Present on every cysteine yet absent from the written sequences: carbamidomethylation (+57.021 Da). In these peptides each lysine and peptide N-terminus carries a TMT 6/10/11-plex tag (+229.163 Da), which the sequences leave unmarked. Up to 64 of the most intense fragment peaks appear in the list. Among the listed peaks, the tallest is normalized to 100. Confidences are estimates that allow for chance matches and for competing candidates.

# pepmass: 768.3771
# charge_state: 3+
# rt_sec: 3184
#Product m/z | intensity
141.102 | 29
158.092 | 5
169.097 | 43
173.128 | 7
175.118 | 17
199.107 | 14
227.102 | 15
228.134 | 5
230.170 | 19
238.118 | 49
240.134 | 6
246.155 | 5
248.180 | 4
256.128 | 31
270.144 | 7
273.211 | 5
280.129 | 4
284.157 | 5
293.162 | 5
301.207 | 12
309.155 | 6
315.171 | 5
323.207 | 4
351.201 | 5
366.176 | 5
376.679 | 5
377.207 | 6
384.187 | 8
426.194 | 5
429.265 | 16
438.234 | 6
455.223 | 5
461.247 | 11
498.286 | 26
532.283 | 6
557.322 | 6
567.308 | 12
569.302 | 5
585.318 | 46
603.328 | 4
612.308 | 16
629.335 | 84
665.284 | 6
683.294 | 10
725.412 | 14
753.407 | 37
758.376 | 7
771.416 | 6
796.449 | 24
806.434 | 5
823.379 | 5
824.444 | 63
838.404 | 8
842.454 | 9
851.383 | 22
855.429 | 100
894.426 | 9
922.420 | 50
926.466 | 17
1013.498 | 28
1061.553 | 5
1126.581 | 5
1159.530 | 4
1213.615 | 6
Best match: AQS(+79.97)SPAAPASLSAPEPASQAR, probability 0.65; else AQSS(+79.97)PAAPASLSAPEPASQAR, probability 0.30
Species: Homo sapiens | Precursor neutral mass: 2302.109 Da
Peak annotations (top candidate):
- 141.102: int(PA-CO)
- 158.092: y1-NH3
- 169.097: int(PA)
- 175.118: y1
- 199.107: int(PE-CO)
- 227.102: int(PE)
- 230.170: tag ion
- 238.118: int(SPA-H2O)
- 240.134: int(PAA)
- 246.155: y2
- 256.128: int(SPA)
- 273.211: a1
- 301.207: b1
- 315.171: y6²⁺
- 384.187: int(PASQ)
- 429.265: b2
- 455.223: y9-NH3²⁺
- 461.247: y4
- 498.286: b3-H3PO4
- 532.283: y5
- 585.318: b4-H3PO4
- 612.308: y6-NH3
- 629.335: y6
- 665.284: b4-H2O
- 683.294: b4
- 753.407: b6-H3PO4
- 758.376: y7
- 824.444: b7-H3PO4
- 838.404: y8-NH3
- 851.383: b6
- 855.429: y8
- 894.426: a7
- 922.420: b7
- 926.466: y9
- 1013.498: y10
- 1126.581: y11
- 1159.530: b10-H2O
- 1213.615: y12

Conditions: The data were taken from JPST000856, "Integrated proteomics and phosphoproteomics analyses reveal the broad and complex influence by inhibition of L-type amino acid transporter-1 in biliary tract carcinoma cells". The sample was prepared from Homo sapiens. Recorded for this sample: strain: KKU-213; material: biliary tract cancer cells; extract: IMAC phosphopeptide enrichment. Digestion enzyme: trypsin. Data were collected on Q Exactive.